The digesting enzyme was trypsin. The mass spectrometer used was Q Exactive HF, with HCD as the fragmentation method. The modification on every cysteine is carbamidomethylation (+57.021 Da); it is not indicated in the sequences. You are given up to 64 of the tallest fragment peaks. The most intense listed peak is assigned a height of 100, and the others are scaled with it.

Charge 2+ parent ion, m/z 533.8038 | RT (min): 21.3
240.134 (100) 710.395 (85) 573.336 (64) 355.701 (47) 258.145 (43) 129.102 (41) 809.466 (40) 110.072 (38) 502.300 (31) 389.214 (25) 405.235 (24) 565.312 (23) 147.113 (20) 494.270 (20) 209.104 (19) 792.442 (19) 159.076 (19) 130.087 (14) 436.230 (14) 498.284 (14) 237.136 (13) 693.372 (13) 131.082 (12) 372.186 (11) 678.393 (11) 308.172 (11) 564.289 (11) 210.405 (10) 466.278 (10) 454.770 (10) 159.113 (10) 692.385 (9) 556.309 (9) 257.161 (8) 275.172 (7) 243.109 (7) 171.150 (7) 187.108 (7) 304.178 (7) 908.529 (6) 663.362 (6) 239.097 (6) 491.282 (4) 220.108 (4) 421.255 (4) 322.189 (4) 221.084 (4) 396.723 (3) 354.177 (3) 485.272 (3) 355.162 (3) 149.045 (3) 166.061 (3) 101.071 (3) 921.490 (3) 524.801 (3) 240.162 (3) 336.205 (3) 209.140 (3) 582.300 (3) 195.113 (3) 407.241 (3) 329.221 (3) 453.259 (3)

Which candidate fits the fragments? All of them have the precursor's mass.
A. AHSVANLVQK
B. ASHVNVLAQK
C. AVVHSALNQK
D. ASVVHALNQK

ASVVHALNQK, listed as D.

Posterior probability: 0.99
Annotated peaks: immonium Q (101.071), immonium H (110.072), y1-18 (129.102), y1-17 (130.087), a2 (131.082), y1 (147.113), b2 (159.076), internal SV-28 (159.113), internal SV (187.108), internal HA (209.104), internal VH-28 (209.140), internal VH (237.136), b3-18 (240.134), internal NQ (243.109), y2-18 (257.161), b3 (258.145), y2 (275.172), internal VHA (308.172), internal HAL (322.189), internal VVH (336.205), y6(2+) (355.701), y3-17 (372.186), y3 (389.214), b8(2+) (396.723), y7(2+) (405.235), internal VVHA (407.241), internal VHAL (421.255), internal HALN (436.230), y8(2+) (454.770), a5 (466.278), y4-17 (485.272), b5 (494.270), y9(2+) (498.284), y4 (502.300), precursor-18(2+) (524.801), y5-17 (556.309), b6 (565.312), y5 (573.336), b7 (678.393), y6-17 (693.372), y6 (710.395), b8 (792.442), y7 (809.466), y8 (908.529)